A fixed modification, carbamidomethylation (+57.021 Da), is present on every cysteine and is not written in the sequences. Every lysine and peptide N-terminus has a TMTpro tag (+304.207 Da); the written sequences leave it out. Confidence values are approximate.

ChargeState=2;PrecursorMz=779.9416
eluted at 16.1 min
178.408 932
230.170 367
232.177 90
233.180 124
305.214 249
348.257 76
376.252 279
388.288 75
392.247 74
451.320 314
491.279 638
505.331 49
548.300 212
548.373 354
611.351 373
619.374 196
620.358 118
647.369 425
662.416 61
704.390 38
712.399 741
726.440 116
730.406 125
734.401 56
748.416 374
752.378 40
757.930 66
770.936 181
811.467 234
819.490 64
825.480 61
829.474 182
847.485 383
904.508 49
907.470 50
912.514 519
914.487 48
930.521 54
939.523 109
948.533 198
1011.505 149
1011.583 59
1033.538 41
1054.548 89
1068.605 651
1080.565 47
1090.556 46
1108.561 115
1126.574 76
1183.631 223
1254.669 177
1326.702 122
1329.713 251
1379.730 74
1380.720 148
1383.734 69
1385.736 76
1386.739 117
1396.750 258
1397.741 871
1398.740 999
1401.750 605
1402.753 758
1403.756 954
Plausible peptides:
1. ADGVTVTCK (0.99)
Formula: C54[13C]14H117N13[15N]4O21S
Calculated monoisotopic mass: 1557.8682 Da
Backbone bonds with an ion: 8 of 8
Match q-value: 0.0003
Observed mass: 1557.869 Da
Residues whose order the peaks leave open: none
Ion assignments: 305.214 -> intact tag | 348.257 -> a1 | 376.252 -> b1 | 451.320 -> y1 | 491.279 -> b2 | 548.300 -> b3 | 611.351 -> y2 | 619.374 -> a4 | 647.369 -> b4 | 712.399 -> y3 | 730.406 -> b5-H2O | 748.416 -> b5 | 770.936 -> precursor-H2O 2+ | 811.467 -> y4 | 819.490 -> a6 | 829.474 -> b6-H2O | 847.485 -> b6 | 912.514 -> y5 | 930.521 -> b7-H2O | 948.533 -> b7 | 1011.583 -> y6 | 1068.605 -> y7 | 1080.565 -> a8 | 1090.556 -> b8-H2O | 1108.561 -> b8 | 1183.631 -> y8

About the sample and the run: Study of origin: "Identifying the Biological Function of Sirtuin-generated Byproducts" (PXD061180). The sample was obtained from Homo sapiens. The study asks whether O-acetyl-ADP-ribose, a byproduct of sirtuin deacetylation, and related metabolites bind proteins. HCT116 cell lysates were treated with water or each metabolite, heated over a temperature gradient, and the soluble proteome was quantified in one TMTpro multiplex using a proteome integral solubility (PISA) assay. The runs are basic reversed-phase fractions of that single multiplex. Proteolysis: trypsin. The instrument in this experiment was Orbitrap Fusion Lumos; ions were fragmented by HCD.